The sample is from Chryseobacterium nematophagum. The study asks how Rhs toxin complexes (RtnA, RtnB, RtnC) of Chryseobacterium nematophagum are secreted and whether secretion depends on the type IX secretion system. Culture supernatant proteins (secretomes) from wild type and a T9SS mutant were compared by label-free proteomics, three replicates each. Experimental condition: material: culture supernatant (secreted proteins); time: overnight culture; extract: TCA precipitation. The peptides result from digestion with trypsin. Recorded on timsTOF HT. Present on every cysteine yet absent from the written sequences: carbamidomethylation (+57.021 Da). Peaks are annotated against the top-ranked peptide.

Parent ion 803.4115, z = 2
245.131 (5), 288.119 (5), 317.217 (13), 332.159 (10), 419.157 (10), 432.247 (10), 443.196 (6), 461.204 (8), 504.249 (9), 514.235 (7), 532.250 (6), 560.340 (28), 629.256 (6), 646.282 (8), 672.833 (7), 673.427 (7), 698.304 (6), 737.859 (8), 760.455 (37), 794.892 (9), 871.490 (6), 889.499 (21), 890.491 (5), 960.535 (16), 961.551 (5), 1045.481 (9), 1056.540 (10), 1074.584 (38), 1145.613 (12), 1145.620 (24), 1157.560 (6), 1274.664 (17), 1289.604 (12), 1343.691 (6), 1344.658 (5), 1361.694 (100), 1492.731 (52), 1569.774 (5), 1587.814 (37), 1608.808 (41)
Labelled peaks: 245.131 is b2; 288.119 is int. SEA; 317.217 is y3; 332.159 is b3; 419.157 is int. MSEA; 432.247 is y4; 443.196 is b4-H2O; 461.204 is b4; 504.249 is a5; 514.235 is b5-H2O; 532.250 is b5; 560.340 is y5; 629.256 is b6-NH3; 646.282 is b6; 672.833 is y13-NH3++; 673.427 is y6; 737.859 is y14-H2O++; 760.455 is y7; 794.892 is prec-NH3++; 871.490 is y8-H2O; 889.499 is y8; 960.535 is y9; 1074.584 is y10; 1145.613 is y11; 1157.560 is b11-NH3; 1274.664 is y12; 1289.604 is b12; 1343.691 is y13-H2O; 1344.658 is y13-NH3; 1361.694 is y13; 1492.731 is y14
Hits:
#1 IMSEANAESIKDLGK	0.99
Explained intensity: 77%
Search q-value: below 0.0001
Stretches of unproven order: L13-K15